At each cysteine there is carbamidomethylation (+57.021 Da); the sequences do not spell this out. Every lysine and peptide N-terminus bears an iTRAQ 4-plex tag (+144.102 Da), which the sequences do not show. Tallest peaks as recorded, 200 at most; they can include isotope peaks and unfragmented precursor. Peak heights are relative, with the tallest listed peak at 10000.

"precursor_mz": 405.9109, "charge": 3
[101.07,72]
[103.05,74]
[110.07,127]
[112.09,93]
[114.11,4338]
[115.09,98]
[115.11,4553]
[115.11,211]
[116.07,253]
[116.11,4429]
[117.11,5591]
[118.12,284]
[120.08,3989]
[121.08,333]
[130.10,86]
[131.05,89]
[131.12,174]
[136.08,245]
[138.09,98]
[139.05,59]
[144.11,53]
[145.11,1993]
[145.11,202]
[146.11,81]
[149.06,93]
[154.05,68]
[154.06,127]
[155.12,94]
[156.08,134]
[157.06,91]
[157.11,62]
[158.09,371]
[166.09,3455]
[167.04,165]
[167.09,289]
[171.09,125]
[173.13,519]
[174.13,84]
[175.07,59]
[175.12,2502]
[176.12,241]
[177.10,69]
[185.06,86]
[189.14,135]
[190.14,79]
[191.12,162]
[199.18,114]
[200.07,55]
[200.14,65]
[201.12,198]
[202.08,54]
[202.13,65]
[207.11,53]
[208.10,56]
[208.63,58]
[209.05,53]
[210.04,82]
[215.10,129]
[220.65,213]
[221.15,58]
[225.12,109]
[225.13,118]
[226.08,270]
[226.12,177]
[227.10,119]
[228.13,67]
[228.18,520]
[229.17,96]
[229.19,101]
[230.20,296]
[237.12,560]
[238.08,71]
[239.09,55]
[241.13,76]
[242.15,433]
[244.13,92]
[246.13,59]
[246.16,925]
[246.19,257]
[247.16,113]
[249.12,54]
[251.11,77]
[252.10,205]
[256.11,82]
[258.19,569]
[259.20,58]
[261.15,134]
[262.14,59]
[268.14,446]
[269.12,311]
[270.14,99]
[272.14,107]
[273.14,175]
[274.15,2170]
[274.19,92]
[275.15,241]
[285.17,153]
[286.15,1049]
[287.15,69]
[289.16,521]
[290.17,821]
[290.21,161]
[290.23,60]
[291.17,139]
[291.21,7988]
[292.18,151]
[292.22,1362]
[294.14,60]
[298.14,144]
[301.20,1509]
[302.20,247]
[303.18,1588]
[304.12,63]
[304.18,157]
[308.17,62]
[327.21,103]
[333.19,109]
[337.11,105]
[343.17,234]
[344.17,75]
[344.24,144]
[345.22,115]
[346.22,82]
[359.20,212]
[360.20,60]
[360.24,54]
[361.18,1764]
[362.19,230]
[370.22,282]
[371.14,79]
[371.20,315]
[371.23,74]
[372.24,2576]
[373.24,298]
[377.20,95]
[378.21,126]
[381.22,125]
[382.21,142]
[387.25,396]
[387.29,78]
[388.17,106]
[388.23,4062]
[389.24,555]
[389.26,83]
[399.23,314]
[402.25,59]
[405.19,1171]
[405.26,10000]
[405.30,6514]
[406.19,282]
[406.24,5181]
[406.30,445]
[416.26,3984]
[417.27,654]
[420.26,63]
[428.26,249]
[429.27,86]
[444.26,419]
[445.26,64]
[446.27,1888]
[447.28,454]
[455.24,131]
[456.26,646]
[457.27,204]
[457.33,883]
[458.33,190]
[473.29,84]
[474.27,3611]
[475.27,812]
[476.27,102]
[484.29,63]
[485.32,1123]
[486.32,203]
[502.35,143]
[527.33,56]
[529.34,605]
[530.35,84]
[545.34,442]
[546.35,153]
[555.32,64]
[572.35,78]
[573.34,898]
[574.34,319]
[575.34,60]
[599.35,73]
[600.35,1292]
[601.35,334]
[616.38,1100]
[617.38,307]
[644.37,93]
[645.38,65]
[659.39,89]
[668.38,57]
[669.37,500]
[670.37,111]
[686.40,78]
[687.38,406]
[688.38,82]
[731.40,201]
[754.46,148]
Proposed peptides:
- LNIDSIIQR (secure, 99%)
Modifications: only the fixed ones | Formula: C50[13C]3H94N15[15N]O16 | Theoretical neutral mass: 1214.7105 Da | Precursor mass error: +0.3 ppm | Share of listed intensity explained: 36% | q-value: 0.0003 | Order not fixed by the main ion series: none
Ions assigned: 101.07 immonium Q; 112.09 immonium R-NH3; 114.11 tag reporter; 115.11 tag reporter; 115.11 tag reporter; 116.11 tag reporter; 117.11 tag reporter; 118.12 tag reporter iso1; 145.11 whole tag; 146.11 whole tag iso1; 157.11 y1-H2O; 158.09 y1-NH3; 175.12 y1; 176.12 y1 iso1; 208.63 y3++; 230.20 a1; 258.19 b1; 259.20 b1 iso1; 285.17 y2-H2O; 286.15 y2-NH3; 287.15 y2-NH3 iso1; 303.18 y2; 304.18 y2 iso1; 344.24 a2; 372.24 b2; 373.24 b2 iso1; 399.23 y3-NH3; 416.26 y3; 417.27 y3 iso1; 457.33 a3; 458.33 a3 iso1; 485.32 b3; 486.32 b3 iso1; 529.34 y4; 530.35 y4 iso1; 572.35 a4; 599.35 y5-NH3; 600.35 b4; 601.35 b4 iso1; 616.38 y5; 617.38 y5 iso1; 659.39 a5; 669.37 b5-H2O; 670.37 b5-H2O iso1; 687.38 b5; 688.38 b5 iso1; 731.40 y6

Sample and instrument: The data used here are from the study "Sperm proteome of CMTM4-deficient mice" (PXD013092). The material is from Mus musculus. Recorded for this sample: material: sperm; itraq mix: Cmtm4 knockout and wild type. The enzyme used for digestion was trypsin. Spectra from Q Exactive.